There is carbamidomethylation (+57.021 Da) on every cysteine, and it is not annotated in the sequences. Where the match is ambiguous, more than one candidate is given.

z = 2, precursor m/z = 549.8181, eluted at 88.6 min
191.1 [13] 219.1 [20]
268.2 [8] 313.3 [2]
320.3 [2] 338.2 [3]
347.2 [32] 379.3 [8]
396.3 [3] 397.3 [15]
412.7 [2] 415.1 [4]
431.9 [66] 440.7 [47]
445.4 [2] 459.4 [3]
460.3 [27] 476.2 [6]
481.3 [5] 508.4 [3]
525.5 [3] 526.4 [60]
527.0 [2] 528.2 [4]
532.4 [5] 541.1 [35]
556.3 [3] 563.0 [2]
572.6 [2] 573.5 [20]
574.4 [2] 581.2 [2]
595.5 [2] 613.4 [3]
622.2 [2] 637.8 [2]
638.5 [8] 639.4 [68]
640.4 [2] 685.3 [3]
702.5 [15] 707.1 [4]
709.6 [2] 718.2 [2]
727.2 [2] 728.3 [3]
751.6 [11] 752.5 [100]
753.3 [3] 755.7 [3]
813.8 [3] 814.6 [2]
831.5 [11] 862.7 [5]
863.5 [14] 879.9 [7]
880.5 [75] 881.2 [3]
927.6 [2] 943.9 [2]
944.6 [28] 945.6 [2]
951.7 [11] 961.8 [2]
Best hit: FAQLLEEIK(+8)
Confidence in the match: 0.99
Chemical formula: C45[13C]6H83N9[15N]2O15 | Calculated monoisotopic mass: 1097.6212 Da | Intensity explained: 85% | Bonds covered: 8 of 8 | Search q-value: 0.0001 | Source protein: Type VII secretion system extracellular protein A (esxA, P0C046) | Observed mass: 1097.622 Da
Interpreted peaks:
* 191.1 = a2+
* 219.1 = b2+
* 268.2 = y2+
* 320.3 = y5++
* 347.2 = b3+
* 379.3 = y3-H2O+
* 397.3 = y3+
* 431.9 = y7-H2O++
* 440.7 = y7++
* 460.3 = b4+
* 508.4 = y4-H2O+
* 526.4 = y4+
* 541.1 = parent-H2O++
* 556.3 = b5-NH3+
* 573.5 = b5+
* 574.4 = b5+ M+1
* 639.4 = y5+
* 640.4 = y5+ M+1
* 702.5 = b6+
* 752.5 = y6+
* 753.3 = y6+ M+1
* 831.5 = b7+
* 863.5 = y7-NH3+
* 880.5 = y7+
* 944.6 = b8+
* 945.6 = b8+ M+1
* 951.7 = y8+

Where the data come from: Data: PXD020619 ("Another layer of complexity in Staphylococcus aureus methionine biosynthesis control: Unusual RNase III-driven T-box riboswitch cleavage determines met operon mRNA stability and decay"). The biological material was derived from Staphylococcus aureus subsp. aureus str. Newman. The proteins had been digested by trypsin. Ions fragmented via CID. Fragment m/z values are accurate only to about 0.5.